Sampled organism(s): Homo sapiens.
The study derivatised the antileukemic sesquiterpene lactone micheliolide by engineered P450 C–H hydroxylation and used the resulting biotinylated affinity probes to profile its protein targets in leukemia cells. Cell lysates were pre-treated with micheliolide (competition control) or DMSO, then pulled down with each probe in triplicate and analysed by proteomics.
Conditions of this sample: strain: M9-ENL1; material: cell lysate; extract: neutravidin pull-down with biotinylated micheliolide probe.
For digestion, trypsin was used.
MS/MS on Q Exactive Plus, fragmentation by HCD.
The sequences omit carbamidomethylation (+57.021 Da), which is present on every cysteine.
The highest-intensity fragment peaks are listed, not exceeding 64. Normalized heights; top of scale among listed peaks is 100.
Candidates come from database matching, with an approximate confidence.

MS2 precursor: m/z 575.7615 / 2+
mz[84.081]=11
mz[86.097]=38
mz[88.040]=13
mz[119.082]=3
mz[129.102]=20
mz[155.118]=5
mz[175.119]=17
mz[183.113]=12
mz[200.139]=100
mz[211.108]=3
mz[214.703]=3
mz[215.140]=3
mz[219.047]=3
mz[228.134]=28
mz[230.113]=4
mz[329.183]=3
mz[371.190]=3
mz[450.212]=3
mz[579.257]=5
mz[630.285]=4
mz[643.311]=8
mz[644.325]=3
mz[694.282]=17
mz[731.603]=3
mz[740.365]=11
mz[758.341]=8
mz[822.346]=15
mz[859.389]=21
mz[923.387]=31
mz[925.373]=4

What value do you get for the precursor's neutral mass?
1149.508 Da, obtained as 2 × (m/z − 1.00728).

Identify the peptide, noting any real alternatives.
NLTQDEM[+15.9949]QR
ID confidence: 0.99

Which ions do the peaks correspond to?
y1: 175.12
y3: 450.21
y4: 579.26
y5: 694.28
y6: 822.35
y7: 923.39
b2: 228.13
b3: 329.18
y5-64: 630.29
y6-64: 758.34
y7-64: 859.39
b2-17: 211.11
a2: 200.14
internal LT: 215.14
internal TQ: 230.11
imm L/I: 86.10
imm D: 88.04

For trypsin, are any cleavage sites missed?
No missed sites.

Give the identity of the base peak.
m/z 200.139 represents a2, namely the first 2 residues (NL), charge 1+, minus CO.

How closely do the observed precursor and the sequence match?
theoretical_mz=575.7615; error=0.0 ppm.